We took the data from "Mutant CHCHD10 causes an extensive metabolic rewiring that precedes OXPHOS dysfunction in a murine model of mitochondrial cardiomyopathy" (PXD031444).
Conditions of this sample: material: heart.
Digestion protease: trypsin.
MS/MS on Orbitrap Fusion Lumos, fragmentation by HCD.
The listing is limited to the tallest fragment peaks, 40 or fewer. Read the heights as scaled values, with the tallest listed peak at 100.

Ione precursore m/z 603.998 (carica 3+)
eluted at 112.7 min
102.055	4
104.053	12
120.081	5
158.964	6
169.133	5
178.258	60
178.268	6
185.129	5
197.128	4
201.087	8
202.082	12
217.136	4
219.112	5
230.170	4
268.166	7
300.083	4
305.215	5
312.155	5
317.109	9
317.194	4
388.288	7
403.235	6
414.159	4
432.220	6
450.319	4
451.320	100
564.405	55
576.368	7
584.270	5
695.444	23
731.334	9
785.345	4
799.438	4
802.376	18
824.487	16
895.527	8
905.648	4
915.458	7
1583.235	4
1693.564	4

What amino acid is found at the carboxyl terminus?
Residue: lysine (K).

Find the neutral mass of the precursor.
Subtract 1.00728 from the m/z and multiply the result by 3: 1808.972 Da.

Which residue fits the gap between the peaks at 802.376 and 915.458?
The peaks are 113.082 apart, matching leucine or isoleucine (L/I) with residue mass 113.084.

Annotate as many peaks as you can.
- 451.320: y1
- 564.405: y2
- 695.444: y3
- 824.487: y4
- 895.527: y5
- 202.082: b2
- 317.109: b3
- 414.159: b4
- 584.270: b6
- 731.334: b7
- 802.376: b8
- 915.458: b9
- 300.083: b3-NH3
- 785.345: b8-NH3
- 169.133: internal PV-CO
- 185.129: internal AL
- 197.128: internal PV
- 201.087: internal AE
- 219.112: internal AF
- 268.166: internal PVA
- 312.155: internal DPV
- 403.235: internal AFAL
- 102.055: Imm-E
- 104.053: Imm-M
- 120.081: Imm-F
- 305.215: intact tag

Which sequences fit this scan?
- SNDPVAFALAEMLK[TMTpro] (0.99)

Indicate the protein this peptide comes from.
Tropomodulin-1 (Tmod1, P49813), residues 236 to 249.

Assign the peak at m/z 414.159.
m/z 414.159, ion b4, the first 4 residues (SNDP), charge 1+.

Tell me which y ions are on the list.
y1, y2, y3, y4 and y5.